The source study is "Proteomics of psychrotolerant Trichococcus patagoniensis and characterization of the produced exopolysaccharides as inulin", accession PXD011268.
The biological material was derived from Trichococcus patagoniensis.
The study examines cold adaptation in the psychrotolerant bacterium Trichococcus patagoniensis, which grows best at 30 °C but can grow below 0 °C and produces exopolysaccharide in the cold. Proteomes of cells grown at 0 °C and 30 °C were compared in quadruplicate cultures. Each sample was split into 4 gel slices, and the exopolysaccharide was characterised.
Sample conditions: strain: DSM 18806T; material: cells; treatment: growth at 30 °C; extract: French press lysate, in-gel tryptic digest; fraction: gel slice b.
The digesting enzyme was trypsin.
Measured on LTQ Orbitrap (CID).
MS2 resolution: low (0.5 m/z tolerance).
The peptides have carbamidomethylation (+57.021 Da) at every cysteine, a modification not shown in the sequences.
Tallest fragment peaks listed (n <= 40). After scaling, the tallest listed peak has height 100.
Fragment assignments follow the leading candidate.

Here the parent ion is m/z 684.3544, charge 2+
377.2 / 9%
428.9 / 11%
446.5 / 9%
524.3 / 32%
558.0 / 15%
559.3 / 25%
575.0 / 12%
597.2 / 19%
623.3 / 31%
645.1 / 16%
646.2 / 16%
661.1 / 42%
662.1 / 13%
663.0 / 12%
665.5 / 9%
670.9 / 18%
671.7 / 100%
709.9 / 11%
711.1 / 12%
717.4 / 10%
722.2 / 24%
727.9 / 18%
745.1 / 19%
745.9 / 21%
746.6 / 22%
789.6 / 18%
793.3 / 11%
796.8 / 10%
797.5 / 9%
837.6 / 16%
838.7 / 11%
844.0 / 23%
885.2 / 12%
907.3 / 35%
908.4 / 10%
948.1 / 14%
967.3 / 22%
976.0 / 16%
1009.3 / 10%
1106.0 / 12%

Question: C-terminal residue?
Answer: That is arginine (R).

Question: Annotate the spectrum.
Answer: {"377.2": "y3", "524.3": "y4", "558.0": "b5-NH3", "575.0": "b5", "623.3": "y5", "646.2": "b6", "722.2": "y6", "745.1": "b7", "793.3": "y7", "907.3": "y8", "908.4": "y8 isotope"}

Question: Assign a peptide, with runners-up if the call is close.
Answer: FAEINAVVFDSR - high, 99%

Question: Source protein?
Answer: UDP-N-acetylmuramoyl-tripeptide--D-alanyl-D-alanine ligase (murF, A0A2T5IF31), residues 24 to 35.